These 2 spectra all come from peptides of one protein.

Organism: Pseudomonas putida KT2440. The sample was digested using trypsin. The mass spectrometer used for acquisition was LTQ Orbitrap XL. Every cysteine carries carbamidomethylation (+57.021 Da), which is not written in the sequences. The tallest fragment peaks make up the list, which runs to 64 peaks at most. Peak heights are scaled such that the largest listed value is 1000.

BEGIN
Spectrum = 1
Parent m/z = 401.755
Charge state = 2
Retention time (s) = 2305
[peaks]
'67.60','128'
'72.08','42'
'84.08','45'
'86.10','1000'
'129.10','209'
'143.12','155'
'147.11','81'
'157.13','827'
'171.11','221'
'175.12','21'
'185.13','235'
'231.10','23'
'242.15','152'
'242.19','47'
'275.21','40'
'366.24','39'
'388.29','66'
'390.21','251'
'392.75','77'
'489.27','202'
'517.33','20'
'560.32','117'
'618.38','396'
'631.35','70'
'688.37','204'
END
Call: ALTELKK
Conf.: secure
Runners-up: -
Interpreted peaks:
mz,ion
84.08,imm. K-NH3
86.10,imm. L/I
129.10,y1-H2O
147.11,y1
157.13,a2
185.13,b2
231.10,int TE
242.19,int LK
275.21,y2
366.24,y6++
388.29,y3
392.75,precursor-H2O++
517.33,y4
618.38,y5
Likely interfering peptide: LGAAVGASR, 2+, precursor 401.23. Ions: b2 171.11, y1 175.12, b3 242.15, y4 390.21, y5 489.27, y6 560.32, y7 631.35, y8 688.37

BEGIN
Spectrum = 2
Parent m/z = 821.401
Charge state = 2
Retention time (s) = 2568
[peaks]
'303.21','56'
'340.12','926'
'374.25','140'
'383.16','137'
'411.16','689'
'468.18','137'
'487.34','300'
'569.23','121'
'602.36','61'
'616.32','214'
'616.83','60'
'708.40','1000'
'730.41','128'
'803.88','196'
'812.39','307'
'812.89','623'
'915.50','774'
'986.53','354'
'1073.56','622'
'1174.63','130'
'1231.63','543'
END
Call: (pyro)-QNNAGTSAGQQDIARK
Conf.: secure
Runners-up: -
Interpreted peaks:
mz,ion
303.21,y2
340.12,b3
374.25,y3
383.16,a4
411.16,b4
468.18,b5
487.34,y4
569.23,b6
602.36,y5
616.32,y12++
730.41,y6
812.39,precursor-H2O++
812.89,precursor-NH3++
915.50,y8
986.53,y9
1073.56,y10
1174.63,y11
1231.63,y12

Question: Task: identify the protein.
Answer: Mannose/glucose ABC transporter, glucose-binding periplasmic protein (gtsA, Q88P38).

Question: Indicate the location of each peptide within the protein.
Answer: ALTELKK (233-239), QNNAGTSAGQQDIARK (313-328).

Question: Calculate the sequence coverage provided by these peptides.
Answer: That is 23 of 428 residues, so 5%.